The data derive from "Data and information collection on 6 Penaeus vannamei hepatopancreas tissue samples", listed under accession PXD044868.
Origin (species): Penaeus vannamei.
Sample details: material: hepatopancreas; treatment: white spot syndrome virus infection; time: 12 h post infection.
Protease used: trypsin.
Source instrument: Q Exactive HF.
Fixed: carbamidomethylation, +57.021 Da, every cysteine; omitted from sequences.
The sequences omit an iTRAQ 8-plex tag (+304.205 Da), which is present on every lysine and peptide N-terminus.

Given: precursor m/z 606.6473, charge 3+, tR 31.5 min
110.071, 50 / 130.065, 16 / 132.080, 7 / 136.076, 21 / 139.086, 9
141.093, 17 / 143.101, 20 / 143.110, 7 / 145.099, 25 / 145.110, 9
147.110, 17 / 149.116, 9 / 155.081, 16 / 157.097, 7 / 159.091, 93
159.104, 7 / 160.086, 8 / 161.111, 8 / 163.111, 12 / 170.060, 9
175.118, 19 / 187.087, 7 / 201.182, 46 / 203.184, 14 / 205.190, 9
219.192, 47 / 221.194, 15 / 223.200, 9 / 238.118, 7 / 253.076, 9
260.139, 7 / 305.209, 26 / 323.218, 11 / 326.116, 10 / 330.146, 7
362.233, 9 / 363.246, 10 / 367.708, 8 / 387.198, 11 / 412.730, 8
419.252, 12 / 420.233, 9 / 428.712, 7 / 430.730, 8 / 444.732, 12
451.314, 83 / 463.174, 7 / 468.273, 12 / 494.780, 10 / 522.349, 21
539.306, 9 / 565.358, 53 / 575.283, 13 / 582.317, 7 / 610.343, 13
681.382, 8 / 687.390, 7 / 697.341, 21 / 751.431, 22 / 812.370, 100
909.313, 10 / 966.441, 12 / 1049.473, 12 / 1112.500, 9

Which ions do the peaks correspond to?
451.314: y1+
565.358: y2+
751.431: y3+
362.233: b1+
419.252: b2+
582.317: b3+
697.341: b4+
812.370: b5+
966.441: b7+
367.708: y3-NH3++
494.780: y6-H2O++
1049.473: b8-H2O+
155.081: internal PG
136.076: immonium Y
159.091: immonium W
305.209: intact tag

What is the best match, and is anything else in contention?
{"GGYDDPGTWNK": "firm, 99%"}

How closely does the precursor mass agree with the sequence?
-0.3 ppm, based on a calculated m/z of 606.6475.

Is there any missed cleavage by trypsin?
Zero.

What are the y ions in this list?
y1, y2 and y3.